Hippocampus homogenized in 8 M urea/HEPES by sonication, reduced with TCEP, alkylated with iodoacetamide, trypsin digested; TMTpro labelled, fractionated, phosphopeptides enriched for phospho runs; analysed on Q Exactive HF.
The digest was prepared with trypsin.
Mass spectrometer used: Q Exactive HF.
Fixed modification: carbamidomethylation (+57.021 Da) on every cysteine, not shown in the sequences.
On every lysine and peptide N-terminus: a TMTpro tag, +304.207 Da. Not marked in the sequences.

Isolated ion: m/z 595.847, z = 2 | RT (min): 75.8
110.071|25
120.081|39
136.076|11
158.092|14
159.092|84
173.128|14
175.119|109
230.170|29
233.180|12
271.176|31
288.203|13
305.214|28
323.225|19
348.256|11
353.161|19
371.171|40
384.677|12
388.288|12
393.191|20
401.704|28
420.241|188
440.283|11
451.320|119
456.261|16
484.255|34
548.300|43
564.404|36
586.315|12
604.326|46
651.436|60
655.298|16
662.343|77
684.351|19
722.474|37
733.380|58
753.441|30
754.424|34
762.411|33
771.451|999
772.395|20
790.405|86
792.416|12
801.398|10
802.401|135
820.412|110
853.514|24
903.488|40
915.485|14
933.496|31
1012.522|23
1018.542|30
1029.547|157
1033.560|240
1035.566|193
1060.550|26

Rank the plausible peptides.
DPSWIIR
Certainty: confident, 99%

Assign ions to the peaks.
158.09 is y1-NH3, 159.09 is imm(W), 175.12 is y1, 271.18 is y2-NH3, 288.20 is y2, 305.21 is whole tag, 353.16 is internal PSW-H2O, 371.17 is internal PSW, 420.24 is b1, 484.26 is internal PSWI, 586.32 is b3-H2O, 604.33 is b3, 753.44 is y6-H2O, 754.42 is y6-NH3, 762.41 is a4, 771.45 is y6, 772.40 is b4-H2O, 790.41 is b4, 903.49 is b5